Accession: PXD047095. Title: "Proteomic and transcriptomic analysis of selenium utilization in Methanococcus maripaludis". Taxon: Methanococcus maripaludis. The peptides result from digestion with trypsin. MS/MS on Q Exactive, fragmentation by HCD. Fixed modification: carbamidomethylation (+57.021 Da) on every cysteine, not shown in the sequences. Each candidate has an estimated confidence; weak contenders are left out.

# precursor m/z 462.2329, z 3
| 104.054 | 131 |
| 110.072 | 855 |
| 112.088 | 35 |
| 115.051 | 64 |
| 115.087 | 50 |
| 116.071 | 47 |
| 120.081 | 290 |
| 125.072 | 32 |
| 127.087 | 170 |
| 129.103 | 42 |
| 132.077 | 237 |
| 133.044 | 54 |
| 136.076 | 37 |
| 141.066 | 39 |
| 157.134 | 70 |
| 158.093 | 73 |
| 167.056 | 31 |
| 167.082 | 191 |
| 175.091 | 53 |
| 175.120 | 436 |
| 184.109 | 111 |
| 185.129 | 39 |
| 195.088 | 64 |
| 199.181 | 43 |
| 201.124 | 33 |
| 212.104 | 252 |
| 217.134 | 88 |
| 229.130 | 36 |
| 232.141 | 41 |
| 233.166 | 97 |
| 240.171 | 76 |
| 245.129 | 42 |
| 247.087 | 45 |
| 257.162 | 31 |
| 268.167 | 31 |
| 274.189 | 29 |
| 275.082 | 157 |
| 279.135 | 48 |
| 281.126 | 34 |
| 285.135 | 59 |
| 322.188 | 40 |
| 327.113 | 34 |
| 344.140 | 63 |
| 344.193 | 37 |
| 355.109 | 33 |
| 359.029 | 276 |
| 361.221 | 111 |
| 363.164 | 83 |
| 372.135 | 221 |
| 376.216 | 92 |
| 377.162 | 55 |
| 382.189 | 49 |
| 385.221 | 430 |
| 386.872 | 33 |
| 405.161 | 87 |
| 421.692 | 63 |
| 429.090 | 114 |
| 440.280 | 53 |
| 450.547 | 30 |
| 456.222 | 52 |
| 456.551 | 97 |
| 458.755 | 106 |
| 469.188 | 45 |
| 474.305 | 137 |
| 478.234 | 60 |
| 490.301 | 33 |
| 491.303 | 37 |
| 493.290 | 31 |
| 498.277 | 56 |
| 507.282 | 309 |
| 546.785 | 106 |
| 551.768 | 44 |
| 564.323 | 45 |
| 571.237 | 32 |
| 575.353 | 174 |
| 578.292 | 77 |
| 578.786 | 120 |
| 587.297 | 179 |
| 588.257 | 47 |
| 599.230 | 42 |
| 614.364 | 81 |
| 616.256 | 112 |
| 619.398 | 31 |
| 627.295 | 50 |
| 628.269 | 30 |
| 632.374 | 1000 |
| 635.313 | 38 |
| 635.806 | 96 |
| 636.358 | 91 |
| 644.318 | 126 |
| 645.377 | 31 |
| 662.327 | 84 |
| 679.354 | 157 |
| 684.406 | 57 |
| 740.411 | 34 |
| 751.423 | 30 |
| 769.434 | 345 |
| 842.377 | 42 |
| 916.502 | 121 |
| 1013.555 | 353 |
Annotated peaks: immonium H 110.072, immonium R-NH3 112.088, immonium F 120.081, immonium C(cam) 133.044, y1-NH3 158.093, y1 175.120, a2 184.109, int HG 195.088, int LS 201.124, b2 212.104, int PF-CO 217.134, int PF 245.129, int NC-CO 247.087, y2-NH3 257.162, y2 274.189, int NC 275.082, int FH 285.135, a3 344.140, y3-NH3 344.193, b3-NH3 355.109, y3 361.221, b3 372.135, y7-H2O++ 376.216, b6++ 377.162, int PFH 382.189, y7++ 385.221, int CPF 405.161, y8++ 458.755, b4 469.188, y4 474.305, y9-H2O++ 498.277, y9++ 507.282, y5 575.353, y10-H2O++ 578.292, y10-NH3++ 578.786, y10++ 587.297, b5-NH3 599.230, y6-H2O 614.364, b5 616.256, y6 632.374, y11-H2O++ 635.313, y11-NH3++ 635.806, y11++ 644.318, y7-H2O 751.423, y7 769.434, y8 916.502, y9 1013.555
Putative peptide: PNCPFHGTLSVR
Probability: 99%
PTMs: only the fixed ones
Chemical formula: C60H93N19O17S
Precursor mass error: +3.7 ppm
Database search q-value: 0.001
Source protein: Small ribosomal subunit protein uS17 (rps17, Q6LXE4)
Species: Methanococcus maripaludis
Cleavage: one end was not made by the enzyme